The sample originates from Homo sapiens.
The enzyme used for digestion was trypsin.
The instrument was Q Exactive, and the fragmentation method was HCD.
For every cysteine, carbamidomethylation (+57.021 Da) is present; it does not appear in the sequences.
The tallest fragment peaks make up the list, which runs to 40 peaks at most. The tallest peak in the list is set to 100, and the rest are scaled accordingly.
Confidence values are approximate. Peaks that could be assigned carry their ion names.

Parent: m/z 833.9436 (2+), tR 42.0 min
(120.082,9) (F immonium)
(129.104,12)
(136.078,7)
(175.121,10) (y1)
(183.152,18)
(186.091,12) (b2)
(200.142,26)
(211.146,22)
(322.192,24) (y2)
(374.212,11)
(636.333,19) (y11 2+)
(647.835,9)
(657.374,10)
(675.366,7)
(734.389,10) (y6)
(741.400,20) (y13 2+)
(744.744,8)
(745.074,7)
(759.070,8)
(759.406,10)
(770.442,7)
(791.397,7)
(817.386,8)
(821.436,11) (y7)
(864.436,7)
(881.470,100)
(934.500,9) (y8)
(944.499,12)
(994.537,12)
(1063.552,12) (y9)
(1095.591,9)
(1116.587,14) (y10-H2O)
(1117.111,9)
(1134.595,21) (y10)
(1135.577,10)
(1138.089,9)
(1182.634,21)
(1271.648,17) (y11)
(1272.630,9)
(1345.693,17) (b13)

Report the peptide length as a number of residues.
Its length is 15 residues.

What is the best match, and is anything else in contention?
GQPIHAELSPVTDFR (confident, 99%)